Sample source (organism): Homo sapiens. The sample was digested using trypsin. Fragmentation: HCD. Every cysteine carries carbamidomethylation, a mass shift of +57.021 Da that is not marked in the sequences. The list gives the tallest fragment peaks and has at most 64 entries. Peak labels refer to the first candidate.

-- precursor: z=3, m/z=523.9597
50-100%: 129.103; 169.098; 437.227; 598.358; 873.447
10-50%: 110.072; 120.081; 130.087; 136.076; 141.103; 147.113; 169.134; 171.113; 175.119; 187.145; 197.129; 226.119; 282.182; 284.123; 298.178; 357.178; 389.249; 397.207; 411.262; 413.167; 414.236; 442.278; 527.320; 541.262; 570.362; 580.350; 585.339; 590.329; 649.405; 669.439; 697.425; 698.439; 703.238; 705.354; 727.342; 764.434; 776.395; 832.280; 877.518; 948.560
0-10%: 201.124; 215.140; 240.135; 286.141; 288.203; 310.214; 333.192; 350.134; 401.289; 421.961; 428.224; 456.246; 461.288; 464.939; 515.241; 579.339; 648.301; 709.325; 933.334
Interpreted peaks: y1 (147.113), y2 (333.192), y3 (461.288), y4 (590.329), y5 (705.354), y6 (776.395), y7 (873.447), y7²⁺ (437.227), b4 (414.236), b5 (527.320), b6 (598.358), b7 (697.425), y1-H2O (129.103), y1-NH3 (130.087), y7-H2O²⁺ (428.224), b3-NH3 (282.182), b3-H2O²⁺ (141.103), b4-NH3 (397.207), b6-H2O (580.350), a6 (570.362), int PA (169.098), int VP-CO (169.134), int LG (171.113), int VP (197.129), int PAD (284.123), int LGN[Deamidated] (286.141), int GN[Deamidated]LA (357.178), int PADE (413.167), int PADEK (541.262), int PADEKW (727.342)
Best hit: KLGN[Deamidated]LAVPADEKWK (secure, 99%)
Modifications: deamidation on N4
Formula: C72H116N18O21
Calculated mass: 1568.8562 Da
Bonds covered: 10 of 13
Protein: Alsin (ALS2, Q96Q42)
Protein positions: 1281-1294
Organism: Homo sapiens
Neutral mass: 1568.857 Da
Order not fixed by the main ion series: K1-N4